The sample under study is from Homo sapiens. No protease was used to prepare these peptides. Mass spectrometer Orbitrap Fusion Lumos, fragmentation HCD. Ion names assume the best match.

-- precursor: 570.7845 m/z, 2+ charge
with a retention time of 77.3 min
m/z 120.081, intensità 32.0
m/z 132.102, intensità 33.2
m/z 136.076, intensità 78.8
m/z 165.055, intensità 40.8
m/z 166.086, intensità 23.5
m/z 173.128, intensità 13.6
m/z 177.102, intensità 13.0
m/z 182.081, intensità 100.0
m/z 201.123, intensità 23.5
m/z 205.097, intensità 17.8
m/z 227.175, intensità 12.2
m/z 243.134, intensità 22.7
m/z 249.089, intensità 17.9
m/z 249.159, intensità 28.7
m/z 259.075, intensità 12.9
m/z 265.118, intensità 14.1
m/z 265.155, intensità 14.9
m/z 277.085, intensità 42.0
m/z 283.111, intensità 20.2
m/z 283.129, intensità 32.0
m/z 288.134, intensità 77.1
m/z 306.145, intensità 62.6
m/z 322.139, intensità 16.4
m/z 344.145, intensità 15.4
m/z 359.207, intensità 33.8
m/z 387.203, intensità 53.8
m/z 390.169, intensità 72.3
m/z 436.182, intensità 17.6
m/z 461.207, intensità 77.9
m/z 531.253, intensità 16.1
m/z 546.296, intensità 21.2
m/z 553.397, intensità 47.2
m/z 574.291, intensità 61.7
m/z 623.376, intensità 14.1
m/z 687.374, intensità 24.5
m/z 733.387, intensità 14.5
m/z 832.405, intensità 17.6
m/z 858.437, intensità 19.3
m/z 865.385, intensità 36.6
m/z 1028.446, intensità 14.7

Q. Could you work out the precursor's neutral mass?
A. 1139.554 Da, obtained as 2 × (m/z − 1.00728).

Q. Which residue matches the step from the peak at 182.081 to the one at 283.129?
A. Here the gap is 101.048, a match for threonine (T) with its residue mass of 101.048.

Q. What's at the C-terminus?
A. Tyrosine (Y).

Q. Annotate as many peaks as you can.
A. 182.081 = y1, 283.129 = y2, 277.085 = b2, 390.169 = b3, 461.207 = b4, 574.291 = b5, 687.374 = b6, 858.437 = b8, 265.118 = y2-H2O, 322.139 = y3-H2O, 436.182 = y4-H2O, 733.387 = y7-H2O, 259.075 = b2-H2O, 623.376 = b6-CH4SO, 249.089 = a2, 546.296 = a5, 227.175 = internal IL, 243.134 = internal EL, 136.076 = imm. Y

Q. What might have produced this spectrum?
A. M[Oxidation]ELAILNGTY
Confidence: very high, 99%
Could also be: -

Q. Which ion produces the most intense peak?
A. The ion y1 accounts for m/z 182.081: the last residue (Y), charge 1+.